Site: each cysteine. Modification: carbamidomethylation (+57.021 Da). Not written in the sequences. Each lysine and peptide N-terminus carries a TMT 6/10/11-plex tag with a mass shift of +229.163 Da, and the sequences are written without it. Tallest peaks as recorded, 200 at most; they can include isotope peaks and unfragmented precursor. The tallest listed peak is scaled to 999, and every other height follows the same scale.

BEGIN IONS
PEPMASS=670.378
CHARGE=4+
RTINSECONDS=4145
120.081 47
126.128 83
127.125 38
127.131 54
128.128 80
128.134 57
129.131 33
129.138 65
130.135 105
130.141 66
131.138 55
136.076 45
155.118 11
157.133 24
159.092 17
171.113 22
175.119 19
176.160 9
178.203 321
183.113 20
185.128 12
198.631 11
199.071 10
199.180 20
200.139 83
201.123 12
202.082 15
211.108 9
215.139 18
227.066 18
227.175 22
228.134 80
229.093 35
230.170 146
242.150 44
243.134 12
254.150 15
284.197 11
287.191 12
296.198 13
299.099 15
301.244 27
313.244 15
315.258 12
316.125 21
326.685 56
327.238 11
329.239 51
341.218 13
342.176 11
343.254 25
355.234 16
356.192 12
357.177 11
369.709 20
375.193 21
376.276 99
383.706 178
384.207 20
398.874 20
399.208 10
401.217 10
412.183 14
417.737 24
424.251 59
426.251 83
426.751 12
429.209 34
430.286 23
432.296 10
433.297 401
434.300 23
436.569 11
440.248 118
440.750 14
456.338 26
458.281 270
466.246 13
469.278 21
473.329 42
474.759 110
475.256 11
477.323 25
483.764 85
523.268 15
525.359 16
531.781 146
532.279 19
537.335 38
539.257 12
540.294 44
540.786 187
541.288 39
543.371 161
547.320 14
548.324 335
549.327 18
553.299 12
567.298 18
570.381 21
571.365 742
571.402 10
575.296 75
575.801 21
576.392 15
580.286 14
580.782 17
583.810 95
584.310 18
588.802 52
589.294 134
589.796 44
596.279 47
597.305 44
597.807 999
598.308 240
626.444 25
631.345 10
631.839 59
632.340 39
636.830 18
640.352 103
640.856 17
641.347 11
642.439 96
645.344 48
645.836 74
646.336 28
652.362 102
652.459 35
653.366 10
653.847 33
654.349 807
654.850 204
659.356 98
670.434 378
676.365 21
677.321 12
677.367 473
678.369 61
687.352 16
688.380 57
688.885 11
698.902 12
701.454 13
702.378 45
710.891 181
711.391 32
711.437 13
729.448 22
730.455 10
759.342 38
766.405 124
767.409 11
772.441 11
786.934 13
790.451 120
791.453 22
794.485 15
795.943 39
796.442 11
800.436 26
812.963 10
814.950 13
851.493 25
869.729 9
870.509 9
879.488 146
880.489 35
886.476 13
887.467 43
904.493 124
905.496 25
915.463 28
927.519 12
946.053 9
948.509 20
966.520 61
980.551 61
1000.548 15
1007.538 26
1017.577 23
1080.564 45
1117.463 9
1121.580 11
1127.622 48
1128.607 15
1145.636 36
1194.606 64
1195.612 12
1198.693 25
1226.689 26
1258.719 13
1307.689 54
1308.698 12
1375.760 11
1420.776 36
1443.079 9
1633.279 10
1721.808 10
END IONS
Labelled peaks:
y1	376.28
y2	433.30
y3	548.32
y4	677.37
y5	790.45
y6	904.49
y7	1017.58
y9	1145.64
y10	1258.72
b1	287.19
b2	424.25
b3	537.34
b4	652.36
b4++	326.69
b5	766.41
b5++	383.71
b6	879.49
b6++	440.25
b7	966.52
b7++	483.76
b8	1080.56
b8++	540.79
b9	1194.61
b9++	597.81
b10	1307.69
b10++	654.35
b11	1420.78
b11++	710.89
b13++	795.94
y4-H2O	659.36
y5-H2O	772.44
y6-H2O	886.48
y6-NH3	887.47
y7-NH3	1000.55
y9-H2O	1127.62
y9-NH3	1128.61
b5-NH3++	375.19
b7-H2O	948.51
b7-H2O++	474.76
b8-H2O++	531.78
b9-H2O++	588.80
b9-NH3++	589.29
b10-H2O++	645.34
b10-NH3++	645.84
b11-NH3++	702.38
b13-H2O++	786.93
a6	851.49
int AI-CO	157.13
int IG	171.11
int IS-H2O	183.11
int AI	185.13
int LL-CO	199.18
int NI-CO	200.14
int IS	201.12
int SN	202.08
int IE-CO	215.14
int LL	227.18
int NI	228.13
int NN	229.09
int IGA	242.15
int IE	243.13
int LIG	284.20
int SNN	316.13
int NLL	341.22
int NNL	342.18
int LIGA	355.23
int GAIN	356.19
int NIE	357.18
int NISN	429.21
intact tag	230.17
tag reporter	126.13
tag reporter	127.13
tag reporter	127.13
tag reporter	128.13
tag reporter	128.13
tag reporter	129.13
tag reporter	129.14
tag reporter	130.14
tag reporter	130.14
tag reporter	131.14
b5++ 13C	384.21
y2 13C	434.30
b6++ 13C	440.75
b8-H2O++ 13C	532.28
b8++ 13C	541.29
y3 13C	549.33
b9-NH3++ 13C	589.80
b9++ 13C	598.31
b10-NH3++ 13C	646.34
b4 13C	653.37
b10++ 13C	654.85
y4 13C	678.37
b11++ 13C	711.39
b5 13C	767.41
y5 13C	791.45
b13++ 13C	796.44
b6 13C	880.49
y6 13C	905.50
b9 13C	1195.61
b10 13C	1308.70
Candidate: GHLDNISNNLLIGAINIEN[Deamidated]GK, high
Calculated mass: 2677.4805 Da | Bond coverage: 20 of 20 | From protein: Aconitate hydratase, mitochondrial (Aco2, Q99KI0)

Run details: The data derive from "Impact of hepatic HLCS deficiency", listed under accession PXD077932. The sample was prepared from Mus musculus. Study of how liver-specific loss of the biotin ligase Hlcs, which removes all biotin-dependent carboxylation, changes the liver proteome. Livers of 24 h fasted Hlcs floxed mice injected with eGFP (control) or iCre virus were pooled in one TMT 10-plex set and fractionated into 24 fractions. Sample details: run type: fraction series; material: liver; genotype: Hlcs floxed; time: 24 h fasted; tmt mix: eGFP-injected control and iCre-injected Hlcs liver knockout; fraction: 8. Digestion: trypsin. Spectra were recorded on Orbitrap Fusion Lumos using HCD fragmentation.